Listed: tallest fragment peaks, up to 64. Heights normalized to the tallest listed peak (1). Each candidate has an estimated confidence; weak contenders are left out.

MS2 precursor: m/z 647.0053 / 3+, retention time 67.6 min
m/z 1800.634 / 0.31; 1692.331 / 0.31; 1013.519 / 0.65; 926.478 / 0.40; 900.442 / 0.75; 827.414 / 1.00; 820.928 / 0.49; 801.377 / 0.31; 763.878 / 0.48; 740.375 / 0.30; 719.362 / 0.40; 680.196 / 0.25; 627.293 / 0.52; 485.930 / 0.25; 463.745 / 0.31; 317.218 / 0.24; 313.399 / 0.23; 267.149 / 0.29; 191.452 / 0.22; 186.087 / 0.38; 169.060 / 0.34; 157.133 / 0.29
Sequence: EAVREDTVLVSIGH(cam)SNR (confidence 35%)
Observed mass: 1937.994 Da
Fragment matches:
y5	627.293
y6 +I	740.375
y7 +S	827.414
y8 +V	926.478
y8(2+)	463.745
b7	801.377
b8 +V	900.442
b9 +L	1013.519

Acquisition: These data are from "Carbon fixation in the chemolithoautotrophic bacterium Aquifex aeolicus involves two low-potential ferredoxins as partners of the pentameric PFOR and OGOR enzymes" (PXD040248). The origin of the sample is Aquifex aeolicus. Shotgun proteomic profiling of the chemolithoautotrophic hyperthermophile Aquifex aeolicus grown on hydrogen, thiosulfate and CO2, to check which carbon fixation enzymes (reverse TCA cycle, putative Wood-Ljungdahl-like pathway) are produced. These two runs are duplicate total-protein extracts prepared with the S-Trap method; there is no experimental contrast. Experimental condition: strain: VF5; material: cells; medium: SME mineral medium with H2/CO2 and thiosulfate; time: late exponential phase; extract: soluble fraction. Proteolysis was carried out with trypsin. For these measurements the instrument was Q Exactive and fragmentation was done by HCD.